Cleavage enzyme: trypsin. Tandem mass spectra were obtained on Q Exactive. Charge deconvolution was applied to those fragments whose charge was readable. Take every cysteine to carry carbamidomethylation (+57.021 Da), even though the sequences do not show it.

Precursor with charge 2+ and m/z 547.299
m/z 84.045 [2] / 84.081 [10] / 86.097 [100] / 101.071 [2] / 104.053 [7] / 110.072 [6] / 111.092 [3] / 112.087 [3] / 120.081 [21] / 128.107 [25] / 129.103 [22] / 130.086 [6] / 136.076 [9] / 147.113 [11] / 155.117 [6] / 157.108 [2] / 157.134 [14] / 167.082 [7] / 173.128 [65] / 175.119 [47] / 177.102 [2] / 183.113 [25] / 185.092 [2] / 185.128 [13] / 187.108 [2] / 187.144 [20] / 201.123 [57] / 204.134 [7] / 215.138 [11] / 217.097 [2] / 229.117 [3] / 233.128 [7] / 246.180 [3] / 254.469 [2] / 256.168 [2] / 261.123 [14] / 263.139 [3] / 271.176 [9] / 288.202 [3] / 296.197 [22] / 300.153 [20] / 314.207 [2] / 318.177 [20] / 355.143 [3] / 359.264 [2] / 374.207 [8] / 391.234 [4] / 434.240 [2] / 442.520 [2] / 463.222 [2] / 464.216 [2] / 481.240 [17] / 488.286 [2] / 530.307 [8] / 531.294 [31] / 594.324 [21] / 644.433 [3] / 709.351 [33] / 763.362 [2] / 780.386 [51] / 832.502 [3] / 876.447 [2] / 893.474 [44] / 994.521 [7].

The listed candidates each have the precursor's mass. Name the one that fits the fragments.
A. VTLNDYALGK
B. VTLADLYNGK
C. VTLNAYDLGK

Answer B: VTLADLYNGK. The matched b and y ions number 7 for A, 11 for B and 7 for C.

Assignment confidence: very high
Assigned peaks:
imm. K-NH3: 84.081
imm. L/I: 86.097
y1-H2O: 129.103
y1-NH3: 130.086
imm. Y: 136.076
y1: 147.113
int. LA-CO: 157.134
a2: 173.128
b2-H2O: 183.113
int. LA: 185.128
y2-NH3: 187.108
int. TL-CO: 187.144
b2: 201.123
y2: 204.134
int. TL: 215.138
int. DL: 229.117
b3-H2O: 296.197
int. LAD: 300.153
b3: 314.207
y3: 318.177
int. ADLY: 463.222
y4-NH3: 464.216
y4: 481.240
y5: 594.324
y6: 709.351
y7-NH3: 763.362
y7: 780.386
y8-NH3: 876.447
y8: 893.474
y9: 994.521